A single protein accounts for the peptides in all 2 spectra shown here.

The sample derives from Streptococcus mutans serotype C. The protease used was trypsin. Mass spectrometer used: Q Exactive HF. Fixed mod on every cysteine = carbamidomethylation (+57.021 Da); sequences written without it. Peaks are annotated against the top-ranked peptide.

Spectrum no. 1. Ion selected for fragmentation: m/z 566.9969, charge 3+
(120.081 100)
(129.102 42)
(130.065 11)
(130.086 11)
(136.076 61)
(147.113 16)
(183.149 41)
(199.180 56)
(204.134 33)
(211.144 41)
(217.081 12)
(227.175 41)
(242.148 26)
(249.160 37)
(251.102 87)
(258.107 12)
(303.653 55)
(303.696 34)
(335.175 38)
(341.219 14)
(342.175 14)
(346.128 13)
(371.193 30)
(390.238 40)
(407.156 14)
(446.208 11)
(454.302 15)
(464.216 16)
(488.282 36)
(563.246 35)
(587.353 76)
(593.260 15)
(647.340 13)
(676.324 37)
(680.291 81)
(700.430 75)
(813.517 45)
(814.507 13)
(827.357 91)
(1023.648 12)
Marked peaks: y1-H2O at 129.102, y1-NH3 at 130.086, imm(Y) at 136.076, y1 at 147.113, a2 at 251.102, int. NNI at 342.175, b3 at 407.156, y4 at 488.282, b5 at 563.246, y5 at 587.353, b6 at 676.324, y6 at 700.430, y7 at 813.517, y9 at 1023.648
Call: DYQVGIPLILVNNIK 99%
Likely also present: ILYLQEIFSEEMGK [z=3] - y2 at 204.134, b2 at 227.175, y3 at 335.175, b3 at 390.238, y4 at 464.216, y5 at 593.260, y6 at 680.291, y7 at 827.357

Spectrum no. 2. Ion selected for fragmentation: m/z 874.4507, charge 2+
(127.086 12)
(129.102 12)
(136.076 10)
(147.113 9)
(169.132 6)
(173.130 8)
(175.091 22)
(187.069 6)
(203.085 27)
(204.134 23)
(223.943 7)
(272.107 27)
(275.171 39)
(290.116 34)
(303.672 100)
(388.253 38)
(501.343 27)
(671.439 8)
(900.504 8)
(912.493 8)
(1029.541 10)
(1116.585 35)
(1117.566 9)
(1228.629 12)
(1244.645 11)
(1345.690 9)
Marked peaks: y1-H2O at 129.102, y1 at 147.113, a2 at 175.091, int. DA at 187.069, b2 at 203.085, y2 at 204.134, b3-H2O at 272.107, y3 at 275.171, b3 at 290.116, y4 at 388.253, y5 at 501.343, y7 at 671.439, y9 at 900.504, y10 at 1029.541, y11 at 1116.585, y12 at 1244.645, y13 at 1345.690
Call: AMSLTQSENDAVIIAGK 99%

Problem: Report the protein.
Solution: UDP-N-acetylmuramoyl-L-alanyl-D-glutamate--L-lysine ligase (murE, Q8DST2).

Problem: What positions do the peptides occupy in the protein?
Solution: DYQVGIPLILVNNIK (81-95), AMSLTQSENDAVIIAGK (441-457).

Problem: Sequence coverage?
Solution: 32/483 residues (7%).